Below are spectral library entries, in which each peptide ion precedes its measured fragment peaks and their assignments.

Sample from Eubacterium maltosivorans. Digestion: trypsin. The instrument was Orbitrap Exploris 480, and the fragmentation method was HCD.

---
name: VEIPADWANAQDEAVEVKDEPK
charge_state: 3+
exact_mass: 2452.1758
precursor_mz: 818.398
mz_values: [229.118, 1056.502, 704.667, 201.123, 244.165, 284.124, 844.440, 616.328, 1057.972, 541.241, 972.457, 1258.612, 821.899, 914.936, 943.508, 1007.968, 715.396, 1047.989, 1113.540, 1014.549, 1386.678, 342.202, 786.381, 442.209, 470.204, 1457.713, 1571.753, 488.235, 141.102, 1143.582, 169.097, 742.357, 726.322, 655.282, 969.405, 1113.049, 934.914, 355.199, 1387.661, 1642.800, 373.208, 854.378, 709.289, 1169.489, 638.254, 698.996, 472.253, 729.359, 102.055, 129.102, 513.250, 117.449, 1369.647, 1047.492, 1268.545, 693.837, 373.152, 1098.449, 601.276, 558.226, 1260.628, 1868.833, 117.393, 507.774, 1399.624, 1397.598, 610.260, 444.182, 159.092, 991.962, 1269.569, 397.209, 906.424, 999.463, 572.299, 117.504, 186.087, 870.392, 302.113, 1099.436, 226.154, 685.326, 826.434, 700.339, 629.810, 964.438, 583.276, 245.077, 147.113, 1039.475, 837.351, 523.223, 813.387, 698.324, 778.361, 1240.592, 1398.584, 629.261, 1739.801, 326.172]
intensity_values: [100.00, 65.19, 31.54, 27.34, 21.37, 18.85, 14.54, 11.46, 11.37, 11.27, 11.09, 10.89, 10.72, 10.68, 9.76, 9.73, 9.14, 8.83, 8.20, 8.16, 8.14, 7.88, 7.73, 7.53, 7.26, 7.12, 6.85, 6.81, 6.68, 6.63, 6.52, 6.37, 5.75, 5.62, 4.92, 4.92, 4.61, 4.56, 4.46, 4.28, 3.93, 3.78, 3.62, 3.56, 3.51, 3.46, 3.45, 3.33, 3.17, 3.11, 3.08, 2.86, 2.71, 2.62, 2.62, 2.56, 2.48, 2.45, 2.38, 2.36, 2.32, 2.24, 2.19, 2.14, 2.13, 2.10, 2.08, 2.07, 2.00, 1.94, 1.92, 1.85, 1.85, 1.83, 1.82, 1.81, 1.77, 1.76, 1.71, 1.70, 1.69, 1.67, 1.64, 1.60, 1.56, 1.54, 1.52, 1.51, 1.51, 1.49, 1.48, 1.48, 1.46, 1.43, 1.43, 1.41, 1.40, 1.39, 1.36, 1.34]
ann: ["b_2", "y_19^2+", "y_19^3+", "a_2", "y_2", "PAD internal", "y_7", "y_5", null, "PADWA internal", "y_17^2+", "y_11", "y_15^2+", "y_16^2+", "y_8", "y_18^2+", "y_6", "y_19-NH3^2+", null, "y_9", "y_12", "b_3", "y_14^2+", null, "PADW internal", "y_13", "y_14", "y_4", "PA-CO internal", "y_10", "PA internal", "y_20^3+", null, "PADWAN internal", null, "y_20^2+", null, "y_3-H2O", null, "y_15", "y_3", null, null, null, null, null, "y_8^2+", "y_13^2+", "E immonium", "y_1-H2O", null, null, "y_12-NH3", "y_19-H2O^2+", null, "y_12^2+", "ADW internal", null, null, null, null, null, null, "y_9^2+", null, null, null, null, "W immonium", null, null, "IPAD internal", "y_16-NH3^2+", "y_18-NH3^2+", "y_10^2+", null, "AN internal", null, "DW internal", null, "y_2-H2O", "y_12-NH3^2+", "y_7-H2O", null, "y_11^2+", null, null, "DE internal", "y_1", null, null, null, "y_15-NH3^2+", null, null, "y_11-H2O", null, null, null, null]
How sure: near certain, 99%

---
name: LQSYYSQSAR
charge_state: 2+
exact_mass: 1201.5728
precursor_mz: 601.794
mz_values: [961.436, 711.339, 131.118, 548.278, 242.151, 874.402, 225.124, 136.075, 1072.471, 536.245, 329.183, 1089.513, 106.829, 461.247, 311.173, 214.155, 208.097, 129.102, 175.119, 107.753, 121.293, 178.739]
intensity_values: [100.00, 27.32, 24.13, 23.66, 21.68, 19.86, 12.83, 9.33, 9.02, 8.68, 8.15, 5.56, 5.26, 4.46, 3.99, 3.95, 3.89, 3.30, 3.23, 2.95, 2.87, 2.69]
ann: ["y_8", "y_6", null, "y_5", "b_2", "y_7", "b_2-NH3", "Y immonium", "y_9-NH3", "y_9-H2O^2+", "b_3", "y_9", null, "y_4", "b_3-H2O", "a_2", null, null, "y_1", null, null, null]
How sure: near certain, 99%

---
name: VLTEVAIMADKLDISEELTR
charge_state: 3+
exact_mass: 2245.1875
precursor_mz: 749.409
mz_values: [185.165, 1017.522, 213.160, 852.944, 962.472, 760.885, 902.487, 734.363, 1075.564, 817.424, 231.097, 847.439, 330.166, 1520.755, 401.204, 1389.732, 940.565, 967.007, 1318.690, 443.249, 695.365, 1074.054, 743.734, 1203.658, 518.292, 129.102, 647.334, 425.241, 314.208, 602.331, 848.466, 1009.036, 1074.576, 203.102, 213.087, 389.254, 486.295, 674.322, 1022.516, 744.395, 958.488, 187.142, 1391.710, 659.832, 1477.228, 559.290, 967.990, 383.189, 540.271, 427.188, 107.135, 162.472, 300.157, 245.794, 151.276]
intensity_values: [100.00, 83.45, 63.87, 61.67, 53.61, 46.85, 43.87, 41.28, 38.70, 31.10, 28.10, 27.69, 27.49, 27.00, 25.93, 25.61, 21.30, 17.33, 17.15, 16.08, 15.66, 14.12, 13.46, 13.45, 13.38, 12.54, 11.08, 10.92, 10.21, 10.08, 9.54, 9.36, 8.94, 8.86, 8.28, 8.27, 8.23, 7.90, 7.72, 7.54, 7.45, 7.37, 7.18, 7.17, 6.46, 6.20, 6.11, 6.10, 5.88, 5.83, 5.57, 5.27, 5.11, 5.06, 4.77]
ann: ["a_2", "y_18^2+", "b_2", "y_15^2+", "y_8", "y_13^2+", "y_16^2+", "y_6", "y_9", "y_14^2+", "TE internal", "y_7", "TEV internal", "y_13", "TEVA internal", "y_12", null, "y_17^2+", "y_11", "b_4", "y_12^2+", "y_19^2+", "precursor-NH3^3+", "y_10", "y_4", null, "y_5", "b_4-H2O", "b_3", "y_10^2+", null, null, null, "TE-CO internal", "TE-H2O internal", "y_3", null, null, null, null, "y_17-NH3^2+", null, null, null, null, null, null, null, null, null, null, null, "EVA internal", null, null]
How sure: very likely, 90%

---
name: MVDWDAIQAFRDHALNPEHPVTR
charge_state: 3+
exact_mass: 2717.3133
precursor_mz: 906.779
mz_values: [1244.603, 203.121, 1094.062, 1094.550, 835.438, 346.144, 944.478, 1036.543, 1187.095, 609.342, 949.484, 1294.636, 880.962, 1001.027, 901.100, 942.433, 829.386, 830.072, 104.053, 935.981, 231.115, 793.367, 828.890, 885.927, 779.870, 857.757, 779.361, 647.237, 791.739, 1236.607, 755.485, 880.438, 472.288, 306.058, 827.388, 636.343, 342.022, 214.980, 479.212, 182.664, 511.448]
intensity_values: [100.00, 81.78, 72.98, 71.27, 61.46, 50.40, 49.51, 44.22, 42.76, 39.73, 32.03, 28.33, 28.00, 27.58, 24.82, 23.90, 22.22, 22.20, 21.18, 20.98, 20.71, 20.25, 18.67, 18.46, 18.25, 16.78, 16.58, 16.43, 16.40, 15.43, 15.30, 15.23, 15.01, 14.65, 14.01, 13.42, 12.54, 12.39, 11.91, 11.74, 11.49]
ann: ["y_21^2+", "a_2", "y_19^2+", null, "y_7", "b_3", "y_16^2+", "y_18^2+", "y_20^2+", "y_5", "y_8", null, null, "y_17^2+", "precursor-NH3^3+", "b_16^2+", "b_14^2+ isotope", "y_21^3+", "M immonium", "y_16-NH3^2+", "b_2", "b_13^2+", "b_14^2+", null, null, null, null, "b_5", null, null, null, "y_15^2+", "y_4", null, null, null, null, null, null, null, null]
How sure: near certain, 99%

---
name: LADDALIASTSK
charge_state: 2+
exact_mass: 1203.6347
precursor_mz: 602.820
mz_values: [1020.523, 157.133, 493.259, 606.345, 185.128, 422.221, 1091.566, 719.435, 905.500, 1092.540, 234.148, 415.183, 486.225, 899.305, 171.152, 141.278, 108.603, 121.208]
intensity_values: [100.00, 71.94, 58.16, 54.91, 50.00, 47.71, 47.13, 33.52, 26.61, 24.17, 22.55, 20.48, 19.14, 17.24, 15.41, 14.88, 14.59, 14.35]
ann: ["y_10", "a_2", "y_5", "y_6", "b_2", "y_4", "y_11", "y_7", "y_9", null, "y_2", "b_4", "b_5", null, null, null, null, null]
How sure: very likely, 90%